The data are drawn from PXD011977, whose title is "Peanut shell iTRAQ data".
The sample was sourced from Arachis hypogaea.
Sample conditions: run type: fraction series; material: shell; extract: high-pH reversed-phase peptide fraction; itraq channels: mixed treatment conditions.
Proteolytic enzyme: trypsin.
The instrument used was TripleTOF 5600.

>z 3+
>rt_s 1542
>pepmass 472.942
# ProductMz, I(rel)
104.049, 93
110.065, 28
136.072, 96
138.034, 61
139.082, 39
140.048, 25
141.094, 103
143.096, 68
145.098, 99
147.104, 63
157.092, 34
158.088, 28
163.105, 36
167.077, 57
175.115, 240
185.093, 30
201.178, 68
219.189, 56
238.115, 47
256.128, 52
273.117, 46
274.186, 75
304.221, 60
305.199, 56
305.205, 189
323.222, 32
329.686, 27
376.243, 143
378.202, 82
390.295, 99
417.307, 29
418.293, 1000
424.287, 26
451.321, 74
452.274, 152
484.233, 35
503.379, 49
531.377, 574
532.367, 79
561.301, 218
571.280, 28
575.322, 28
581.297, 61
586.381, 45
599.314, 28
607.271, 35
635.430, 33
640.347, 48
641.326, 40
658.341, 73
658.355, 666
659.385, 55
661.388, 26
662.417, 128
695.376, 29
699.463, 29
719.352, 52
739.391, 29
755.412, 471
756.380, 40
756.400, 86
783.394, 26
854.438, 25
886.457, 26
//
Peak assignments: {"561.301": "y5", "658.355": "y6 +P", "329.686": "y6++", "755.412": "y7 +P", "378.202": "y7++", "886.457": "y8 +M", "418.293": "b1 +(itraq8)-I", "531.377": "b2 +I", "662.417": "b3 +M", "273.117": "y2-NH3", "640.347": "y6-H2O", "641.326": "y6-NH3", "390.295": "a1", "503.379": "a2", "185.093": "internal PS", "256.128": "internal PSA", "581.297": "internal PPSALD"}
Peptide: (itraq8)-IIMPPSALDR
ID confidence: very strong
Modifications: an iTRAQ 8-plex tag on the N-terminus
Molecular formula: C56[13C]7H109N16[15N]O17S
Calculated monoisotopic mass: 1415.8113 Da
Intensity explained: 56%
Bonds covered: 5 of 9
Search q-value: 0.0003
Measured neutral mass: 1415.804 Da